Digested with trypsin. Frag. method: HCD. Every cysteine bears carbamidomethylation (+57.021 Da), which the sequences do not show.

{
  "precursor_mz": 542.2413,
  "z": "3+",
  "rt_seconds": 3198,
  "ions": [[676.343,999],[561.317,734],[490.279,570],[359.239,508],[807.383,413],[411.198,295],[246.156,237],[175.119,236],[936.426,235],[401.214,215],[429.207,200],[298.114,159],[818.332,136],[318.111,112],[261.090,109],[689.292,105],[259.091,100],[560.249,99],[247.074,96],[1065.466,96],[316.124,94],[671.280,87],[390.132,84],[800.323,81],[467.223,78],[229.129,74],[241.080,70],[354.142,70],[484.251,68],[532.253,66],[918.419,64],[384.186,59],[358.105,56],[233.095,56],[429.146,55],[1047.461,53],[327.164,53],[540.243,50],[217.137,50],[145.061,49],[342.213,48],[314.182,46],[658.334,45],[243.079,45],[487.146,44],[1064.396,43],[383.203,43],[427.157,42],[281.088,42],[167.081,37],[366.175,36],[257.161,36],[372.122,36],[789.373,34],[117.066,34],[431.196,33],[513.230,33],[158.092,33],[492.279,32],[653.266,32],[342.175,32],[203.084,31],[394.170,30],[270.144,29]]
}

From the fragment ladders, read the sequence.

Charge 3+ and m/z 542.2413 put the neutral mass of the precursor at 1623.702 Da.

y series, read from the C-terminus, starting from water plus a proton (19.018):
y1 175.119: +156.101 = R
y2 246.156: +71.037 = A
y3 359.239: +113.083 = L/I
y4 490.279: +131.040 = M
y5 561.317: +71.038 = A
y6 676.343: +115.026 = possibly D
y7 807.383: +131.040 = M
y8 936.426: +129.043 = E
y9 1065.466: +129.040 = E
Delta mass, final y ion to intact peptide (MH+): 559.24 = a gap (residues unknown)

Stepping through the b ions from the N-terminus, beginning from a proton (1.007):
b2 145.061: +144.054 = a gap that could be G + S
b? 316.124: +171.063 = a gap that could be G + N
b? 429.207: +113.083 = L/I
b? 560.249: +131.042 = M
b? 689.292: +129.043 = E
b? 818.332: +129.040 = E
b? 1064.396: +246.064 = a gap that could be D + M

Reading, N- to C-terminus: [144.054][171.063]LMEEM[115.026]AMLAR (unresolved stretches are given as masses). Any L could be I.

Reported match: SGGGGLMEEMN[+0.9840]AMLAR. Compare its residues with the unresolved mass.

SG accounts for the 144.054 gap (calc. 144.053).
GGG accounts for the 171.063 gap (calc. 171.064).
N[+0.9840] accounts for the 115.026 gap (calc. 115.027).
The whole peptide comes to 1623.705 Da, against 1623.702 measured.

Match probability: 0.99
Marked peaks: 117.066 is a2, 145.061 is b2, 158.092 is y1-NH3, 175.119 is y1, 203.084 is int AM, 229.129 is y2-NH3, 233.095 is int ME-CO, 241.080 is int EE-H2O, 243.079 is int ME-H2O, 246.156 is y2, 247.074 is int MN[+0.9840], 259.091 is int EE, 261.090 is int ME, 298.114 is b5-H2O, 316.124 is b5, 318.111 is int MN[+0.9840]A, 342.213 is y3-NH3, 359.239 is y3, 372.122 is int MEE-H2O, 390.132 is int MEE, 401.214 is a6, 411.198 is b6-H2O, 429.207 is b6, 431.196 is int GLME, 490.279 is y4, 513.230 is y15+++, 532.253 is a7, 560.249 is b7, 561.317 is y5, 671.280 is b8-H2O, 676.343 is y6, 689.292 is b8, 800.323 is b9-H2O, 807.383 is y7, 818.332 is b9, 918.419 is y8-H2O, 936.426 is y8, 1047.461 is y9-H2O, 1064.396 is b11, 1065.466 is y9